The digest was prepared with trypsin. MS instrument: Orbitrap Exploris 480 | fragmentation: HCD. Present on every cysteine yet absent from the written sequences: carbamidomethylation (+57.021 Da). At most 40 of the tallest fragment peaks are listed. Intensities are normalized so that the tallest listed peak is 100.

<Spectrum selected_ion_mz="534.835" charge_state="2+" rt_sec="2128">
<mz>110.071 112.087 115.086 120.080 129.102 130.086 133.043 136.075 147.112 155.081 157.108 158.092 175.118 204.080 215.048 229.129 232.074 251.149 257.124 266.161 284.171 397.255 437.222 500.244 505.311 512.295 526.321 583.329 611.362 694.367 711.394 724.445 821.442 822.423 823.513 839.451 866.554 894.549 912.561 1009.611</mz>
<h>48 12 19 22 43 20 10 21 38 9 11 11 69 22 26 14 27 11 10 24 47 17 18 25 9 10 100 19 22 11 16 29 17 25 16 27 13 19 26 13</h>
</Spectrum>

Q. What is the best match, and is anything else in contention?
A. RGANLVLVAR
Confidence: 0.99

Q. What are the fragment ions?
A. 112.087 R-NH3 immonium | 157.108 y1-H2O | 158.092 y1-NH3 | 175.118 y1 | 229.129 y2-NH3 | 512.295 b5 | 526.321 prec-NH3(2+) | 611.362 b6 | 724.445 b7 | 823.513 b8 | 866.554 a9 | 894.549 b9 | 912.561 y9